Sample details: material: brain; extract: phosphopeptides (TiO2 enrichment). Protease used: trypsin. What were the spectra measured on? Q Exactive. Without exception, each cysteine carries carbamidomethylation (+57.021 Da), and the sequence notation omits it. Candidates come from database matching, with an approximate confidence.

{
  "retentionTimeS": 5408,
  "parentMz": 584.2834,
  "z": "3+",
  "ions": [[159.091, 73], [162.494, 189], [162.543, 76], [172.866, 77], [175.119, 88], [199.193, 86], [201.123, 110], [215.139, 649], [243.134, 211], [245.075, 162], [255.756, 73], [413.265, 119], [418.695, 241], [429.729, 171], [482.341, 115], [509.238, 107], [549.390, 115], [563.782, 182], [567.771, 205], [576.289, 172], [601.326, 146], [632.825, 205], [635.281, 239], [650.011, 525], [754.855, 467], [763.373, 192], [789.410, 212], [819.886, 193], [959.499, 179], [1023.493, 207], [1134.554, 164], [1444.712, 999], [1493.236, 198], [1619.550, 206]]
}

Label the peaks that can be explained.
175.119 [y1]; 635.281 [y5]; 763.373 [y6]; 1023.493 [y8]; 576.289 [y9(2+)]; 632.825 [y10(2+)]; 754.855 [y12(2+)]; 243.134 [b2]; 429.729 [y7-H2O(2+)]; 959.499 [y8-CH4SO]; 567.771 [y9-NH3(2+)]; 1444.712 [y12-CH4SO]; 215.139 [a2]

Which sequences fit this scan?
LEDEIQM[Oxidation]LKEEMAR
Posterior probability: 99%
Runners-up: none in contention

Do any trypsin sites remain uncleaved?
1, located after K9.

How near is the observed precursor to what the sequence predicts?
Calculation gives m/z 584.2832, hence an error of +0.4 ppm.

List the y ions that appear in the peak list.
y1, y5, y6, y8, y9, y10 and y12.